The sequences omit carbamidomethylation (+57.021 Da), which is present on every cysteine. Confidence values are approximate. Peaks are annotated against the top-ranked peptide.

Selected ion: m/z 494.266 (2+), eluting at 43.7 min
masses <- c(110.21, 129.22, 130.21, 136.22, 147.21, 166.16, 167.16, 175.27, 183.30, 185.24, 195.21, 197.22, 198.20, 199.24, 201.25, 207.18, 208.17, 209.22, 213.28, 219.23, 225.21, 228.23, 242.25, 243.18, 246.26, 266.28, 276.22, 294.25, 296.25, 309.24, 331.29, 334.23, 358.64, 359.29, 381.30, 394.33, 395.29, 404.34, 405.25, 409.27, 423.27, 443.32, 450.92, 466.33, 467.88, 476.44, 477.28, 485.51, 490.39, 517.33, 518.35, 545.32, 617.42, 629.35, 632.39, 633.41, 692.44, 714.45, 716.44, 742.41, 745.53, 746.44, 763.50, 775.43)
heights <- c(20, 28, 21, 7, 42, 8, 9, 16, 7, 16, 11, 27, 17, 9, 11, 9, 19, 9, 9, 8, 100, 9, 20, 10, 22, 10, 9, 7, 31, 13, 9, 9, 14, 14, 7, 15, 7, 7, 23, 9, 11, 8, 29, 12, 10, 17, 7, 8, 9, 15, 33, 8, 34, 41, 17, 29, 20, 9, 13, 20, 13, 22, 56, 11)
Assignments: 147.21 y1, 246.26 y2, 359.29 y3, 545.32 y5, 692.44 y6, 763.50 y7, 450.92 y8^2, 225.21 b2, 296.25 b3, 443.32 b4, 629.35 b6, 742.41 b7, 129.22 y1-H2O, 228.23 y2-H2O, 745.53 y7-H2O, 746.44 y7-NH3, 207.18 b2-H2O, 197.22 a2, 485.51 p-H2O^2, 110.21 immonium H
Sequence: SHAFADIVK
Confidence: almost certain
Could also be: none
PTMs: none | Elemental formula: C45H70N12O13 | Monoisotopic mass: 986.5185 Da | Bond coverage: 7 of 8 | Measured neutral mass: 986.517 Da

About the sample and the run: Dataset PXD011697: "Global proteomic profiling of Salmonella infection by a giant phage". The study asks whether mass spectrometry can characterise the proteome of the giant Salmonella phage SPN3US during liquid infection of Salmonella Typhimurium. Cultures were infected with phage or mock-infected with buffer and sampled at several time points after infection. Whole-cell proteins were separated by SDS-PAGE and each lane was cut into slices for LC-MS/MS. Conditions of this sample: organism: Salmonella enterica serovar Typhimurium; material: cells; medium: M9CA medium with glucose. For digestion, trypsin was used. Instrument | Orbitrap Fusion Lumos. Fragment masses are of low resolution, good to about 0.5 m/z.